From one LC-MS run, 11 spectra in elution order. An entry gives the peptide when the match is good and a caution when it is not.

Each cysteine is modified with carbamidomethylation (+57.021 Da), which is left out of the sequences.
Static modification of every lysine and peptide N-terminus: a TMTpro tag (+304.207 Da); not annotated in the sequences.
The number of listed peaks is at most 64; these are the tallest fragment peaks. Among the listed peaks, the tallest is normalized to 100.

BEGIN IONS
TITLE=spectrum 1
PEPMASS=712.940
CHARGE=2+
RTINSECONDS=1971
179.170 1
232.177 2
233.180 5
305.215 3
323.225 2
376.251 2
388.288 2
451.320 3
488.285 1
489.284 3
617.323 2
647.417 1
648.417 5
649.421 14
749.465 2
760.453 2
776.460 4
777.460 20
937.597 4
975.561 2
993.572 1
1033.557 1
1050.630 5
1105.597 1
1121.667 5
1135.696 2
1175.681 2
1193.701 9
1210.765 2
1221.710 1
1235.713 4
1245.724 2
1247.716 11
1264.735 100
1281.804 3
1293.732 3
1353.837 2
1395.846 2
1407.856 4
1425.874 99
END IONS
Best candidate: not identified

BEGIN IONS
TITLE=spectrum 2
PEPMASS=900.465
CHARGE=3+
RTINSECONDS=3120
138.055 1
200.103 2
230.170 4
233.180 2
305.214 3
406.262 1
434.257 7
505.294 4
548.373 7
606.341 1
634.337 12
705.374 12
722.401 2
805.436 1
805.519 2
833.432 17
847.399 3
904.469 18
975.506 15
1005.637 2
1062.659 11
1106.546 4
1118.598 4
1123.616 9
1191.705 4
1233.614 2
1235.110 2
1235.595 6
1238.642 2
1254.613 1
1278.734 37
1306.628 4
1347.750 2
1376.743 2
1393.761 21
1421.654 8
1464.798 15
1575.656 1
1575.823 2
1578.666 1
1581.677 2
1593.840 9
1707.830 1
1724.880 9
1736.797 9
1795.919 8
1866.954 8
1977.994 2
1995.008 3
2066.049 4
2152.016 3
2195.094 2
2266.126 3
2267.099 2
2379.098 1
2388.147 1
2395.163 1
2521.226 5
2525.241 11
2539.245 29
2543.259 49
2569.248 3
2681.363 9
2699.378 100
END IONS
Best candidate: no confident match

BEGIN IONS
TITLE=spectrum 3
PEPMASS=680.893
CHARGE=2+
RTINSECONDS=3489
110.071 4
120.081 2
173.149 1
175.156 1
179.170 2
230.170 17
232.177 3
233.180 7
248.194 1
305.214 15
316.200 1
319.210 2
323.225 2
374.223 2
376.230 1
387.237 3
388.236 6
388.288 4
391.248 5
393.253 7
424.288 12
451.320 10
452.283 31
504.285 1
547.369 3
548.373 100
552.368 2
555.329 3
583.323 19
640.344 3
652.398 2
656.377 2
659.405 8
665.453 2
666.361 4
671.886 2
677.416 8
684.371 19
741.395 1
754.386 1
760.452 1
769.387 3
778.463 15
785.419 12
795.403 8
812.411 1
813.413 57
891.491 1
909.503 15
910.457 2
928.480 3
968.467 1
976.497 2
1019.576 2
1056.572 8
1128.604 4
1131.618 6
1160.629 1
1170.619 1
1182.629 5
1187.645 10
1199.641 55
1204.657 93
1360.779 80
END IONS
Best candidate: no confident match

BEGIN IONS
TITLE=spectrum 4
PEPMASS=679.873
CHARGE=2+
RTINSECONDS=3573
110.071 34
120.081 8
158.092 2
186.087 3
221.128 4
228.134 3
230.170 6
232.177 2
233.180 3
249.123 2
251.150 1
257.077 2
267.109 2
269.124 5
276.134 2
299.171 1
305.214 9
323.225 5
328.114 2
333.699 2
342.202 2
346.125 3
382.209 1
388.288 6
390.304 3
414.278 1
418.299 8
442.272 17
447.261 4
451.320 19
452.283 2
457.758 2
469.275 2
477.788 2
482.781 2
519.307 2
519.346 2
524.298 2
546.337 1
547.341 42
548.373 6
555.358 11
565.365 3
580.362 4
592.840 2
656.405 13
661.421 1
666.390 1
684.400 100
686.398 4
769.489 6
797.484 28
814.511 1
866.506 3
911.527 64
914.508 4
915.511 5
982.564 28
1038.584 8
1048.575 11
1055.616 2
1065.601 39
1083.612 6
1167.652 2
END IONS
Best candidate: no confident match

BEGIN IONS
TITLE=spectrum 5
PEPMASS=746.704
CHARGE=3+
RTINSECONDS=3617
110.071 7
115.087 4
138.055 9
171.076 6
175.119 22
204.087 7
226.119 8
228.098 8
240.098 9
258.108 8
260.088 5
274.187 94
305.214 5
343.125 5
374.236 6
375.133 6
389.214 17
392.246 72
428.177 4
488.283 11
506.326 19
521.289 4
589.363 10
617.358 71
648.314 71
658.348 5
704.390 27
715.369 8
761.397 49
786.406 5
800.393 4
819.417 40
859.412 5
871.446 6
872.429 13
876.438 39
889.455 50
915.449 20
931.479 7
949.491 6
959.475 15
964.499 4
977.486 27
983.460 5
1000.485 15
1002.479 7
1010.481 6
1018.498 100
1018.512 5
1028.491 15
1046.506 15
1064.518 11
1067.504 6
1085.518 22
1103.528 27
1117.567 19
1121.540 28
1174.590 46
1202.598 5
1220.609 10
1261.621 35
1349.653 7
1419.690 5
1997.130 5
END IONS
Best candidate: unknown

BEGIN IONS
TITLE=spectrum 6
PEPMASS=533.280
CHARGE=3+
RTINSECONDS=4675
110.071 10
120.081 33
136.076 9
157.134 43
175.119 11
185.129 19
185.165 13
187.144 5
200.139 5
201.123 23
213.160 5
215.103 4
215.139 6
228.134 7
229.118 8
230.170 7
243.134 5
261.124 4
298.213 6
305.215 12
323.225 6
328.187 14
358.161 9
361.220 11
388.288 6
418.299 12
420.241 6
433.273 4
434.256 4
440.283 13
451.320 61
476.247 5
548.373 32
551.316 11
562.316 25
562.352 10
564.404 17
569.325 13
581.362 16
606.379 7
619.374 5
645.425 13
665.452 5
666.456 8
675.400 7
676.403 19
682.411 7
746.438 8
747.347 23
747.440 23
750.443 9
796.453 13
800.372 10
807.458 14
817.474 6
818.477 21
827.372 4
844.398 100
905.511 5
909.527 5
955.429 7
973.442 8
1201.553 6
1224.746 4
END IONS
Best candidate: unidentified

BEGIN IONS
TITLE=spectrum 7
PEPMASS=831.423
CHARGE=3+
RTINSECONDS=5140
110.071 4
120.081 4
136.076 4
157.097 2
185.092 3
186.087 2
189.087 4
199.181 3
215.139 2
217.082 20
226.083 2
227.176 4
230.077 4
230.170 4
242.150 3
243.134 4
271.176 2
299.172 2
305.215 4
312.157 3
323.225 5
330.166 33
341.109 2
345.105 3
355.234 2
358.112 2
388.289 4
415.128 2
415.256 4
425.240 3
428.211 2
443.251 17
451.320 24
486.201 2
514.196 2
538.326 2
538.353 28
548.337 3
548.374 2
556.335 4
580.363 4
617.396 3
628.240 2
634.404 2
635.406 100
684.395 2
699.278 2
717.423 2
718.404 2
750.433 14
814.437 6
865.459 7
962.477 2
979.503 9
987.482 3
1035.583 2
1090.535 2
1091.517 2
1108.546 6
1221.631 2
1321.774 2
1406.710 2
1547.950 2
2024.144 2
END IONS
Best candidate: no reliable match

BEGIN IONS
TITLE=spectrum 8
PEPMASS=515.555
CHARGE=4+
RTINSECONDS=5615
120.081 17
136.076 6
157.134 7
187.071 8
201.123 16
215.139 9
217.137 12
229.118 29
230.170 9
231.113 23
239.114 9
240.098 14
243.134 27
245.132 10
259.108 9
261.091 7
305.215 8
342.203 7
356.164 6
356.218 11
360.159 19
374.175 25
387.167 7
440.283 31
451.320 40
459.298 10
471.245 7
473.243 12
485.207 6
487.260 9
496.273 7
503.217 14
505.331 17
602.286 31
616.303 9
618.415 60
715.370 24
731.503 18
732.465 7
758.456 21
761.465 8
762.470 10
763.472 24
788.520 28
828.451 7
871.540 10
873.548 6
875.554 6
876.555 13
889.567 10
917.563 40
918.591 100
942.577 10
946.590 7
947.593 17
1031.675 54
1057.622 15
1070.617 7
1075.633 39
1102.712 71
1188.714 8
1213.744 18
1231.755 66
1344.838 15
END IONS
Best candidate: unassigned

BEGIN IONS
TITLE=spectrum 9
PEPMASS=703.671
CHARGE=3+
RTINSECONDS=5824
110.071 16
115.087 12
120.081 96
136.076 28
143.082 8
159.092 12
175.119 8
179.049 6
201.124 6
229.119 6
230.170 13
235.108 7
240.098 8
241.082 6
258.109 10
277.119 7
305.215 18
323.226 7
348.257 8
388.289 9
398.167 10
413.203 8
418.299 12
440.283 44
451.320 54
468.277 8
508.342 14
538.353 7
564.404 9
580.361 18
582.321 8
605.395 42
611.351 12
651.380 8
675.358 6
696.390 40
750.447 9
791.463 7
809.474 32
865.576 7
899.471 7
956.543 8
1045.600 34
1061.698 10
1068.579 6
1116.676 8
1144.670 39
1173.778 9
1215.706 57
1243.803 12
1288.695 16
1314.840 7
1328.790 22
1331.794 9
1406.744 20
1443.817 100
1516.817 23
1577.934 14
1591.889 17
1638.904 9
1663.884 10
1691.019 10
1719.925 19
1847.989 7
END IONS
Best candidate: not identified

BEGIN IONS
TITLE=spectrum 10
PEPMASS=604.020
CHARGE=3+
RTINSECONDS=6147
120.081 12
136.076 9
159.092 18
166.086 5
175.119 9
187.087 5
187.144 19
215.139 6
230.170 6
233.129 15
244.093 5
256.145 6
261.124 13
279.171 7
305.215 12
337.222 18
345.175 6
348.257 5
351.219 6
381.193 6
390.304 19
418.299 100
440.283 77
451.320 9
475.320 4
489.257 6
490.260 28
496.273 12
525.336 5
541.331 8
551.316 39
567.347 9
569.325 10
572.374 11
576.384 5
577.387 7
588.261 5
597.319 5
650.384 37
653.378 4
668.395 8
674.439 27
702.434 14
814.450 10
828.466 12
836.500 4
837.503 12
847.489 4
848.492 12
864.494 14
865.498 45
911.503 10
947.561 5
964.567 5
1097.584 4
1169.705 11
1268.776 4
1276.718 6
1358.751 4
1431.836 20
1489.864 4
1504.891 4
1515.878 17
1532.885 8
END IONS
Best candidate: not identified

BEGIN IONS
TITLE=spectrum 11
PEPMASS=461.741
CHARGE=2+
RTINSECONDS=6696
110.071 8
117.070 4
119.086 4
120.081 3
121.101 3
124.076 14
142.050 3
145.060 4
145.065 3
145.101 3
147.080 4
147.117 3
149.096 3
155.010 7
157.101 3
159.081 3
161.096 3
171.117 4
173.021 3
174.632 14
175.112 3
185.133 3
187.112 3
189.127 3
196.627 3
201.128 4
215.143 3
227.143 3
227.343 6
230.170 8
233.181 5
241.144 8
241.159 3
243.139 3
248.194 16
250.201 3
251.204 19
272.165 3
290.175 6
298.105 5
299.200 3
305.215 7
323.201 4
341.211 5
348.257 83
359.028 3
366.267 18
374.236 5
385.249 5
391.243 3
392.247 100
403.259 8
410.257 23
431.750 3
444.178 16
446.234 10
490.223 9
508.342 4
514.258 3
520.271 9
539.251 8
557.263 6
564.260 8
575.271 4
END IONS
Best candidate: unidentified

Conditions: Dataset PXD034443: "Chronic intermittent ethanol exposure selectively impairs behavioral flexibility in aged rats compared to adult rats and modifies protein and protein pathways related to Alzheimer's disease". organism=Rattus norvegicus. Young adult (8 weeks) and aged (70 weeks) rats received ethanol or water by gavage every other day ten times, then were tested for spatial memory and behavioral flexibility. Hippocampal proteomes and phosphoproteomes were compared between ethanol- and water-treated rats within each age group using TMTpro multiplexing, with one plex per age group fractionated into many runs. Sample details: material: hippocampus; time: young adult (8 weeks old at start); tmt mix: ethanol gavage and water gavage rats; fraction: 11. Digestion enzyme: trypsin. Instrument of acquisition: Q Exactive HF.